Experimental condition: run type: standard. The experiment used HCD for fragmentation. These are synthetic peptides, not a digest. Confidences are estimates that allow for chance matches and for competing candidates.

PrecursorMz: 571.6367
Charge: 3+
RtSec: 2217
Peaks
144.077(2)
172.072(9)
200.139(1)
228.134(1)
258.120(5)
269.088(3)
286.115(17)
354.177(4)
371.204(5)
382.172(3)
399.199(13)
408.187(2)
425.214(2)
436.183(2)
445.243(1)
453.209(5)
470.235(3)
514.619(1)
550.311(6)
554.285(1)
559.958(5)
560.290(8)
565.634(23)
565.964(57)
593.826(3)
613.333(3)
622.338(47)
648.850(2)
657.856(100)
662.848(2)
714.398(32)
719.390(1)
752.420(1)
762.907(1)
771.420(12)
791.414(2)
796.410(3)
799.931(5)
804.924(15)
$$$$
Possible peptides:
#1 NGNIAGSPLHSYELLK, 99%
Precursor error: -0.6 ppm
Matched intensity: 89%
Cleavages seen: 9 of 15
Residues the ladder does not order: P8-L9, S11-K16
Peak labels:
m/z 752.420: y6
m/z 445.243: y7++ +H
m/z 550.311: y9++ +PL
m/z 593.826: y10++ +S
m/z 622.338: y11++ +G
m/z 657.856: y12++ +A
m/z 714.398: y13++ +I
m/z 771.420: y14++ +N
m/z 514.619: y14+++
m/z 799.931: y15++ +G
m/z 172.072: b2 +NG
m/z 286.115: b3 +N
m/z 399.199: b4 +I
m/z 470.235: b5 +A
m/z 613.333: y11-H2O++
m/z 648.850: y12-H2O++
m/z 762.907: y14-NH3++
m/z 791.414: y15-NH3++
m/z 269.088: b3-NH3
m/z 382.172: b4-NH3
m/z 453.209: b5-NH3
m/z 144.077: a2
m/z 258.120: a3
m/z 371.204: a4
m/z 565.634: parent-H2O+++
m/z 565.964: parent-NH3+++
m/z 200.139: int NI-CO
m/z 228.134: int NI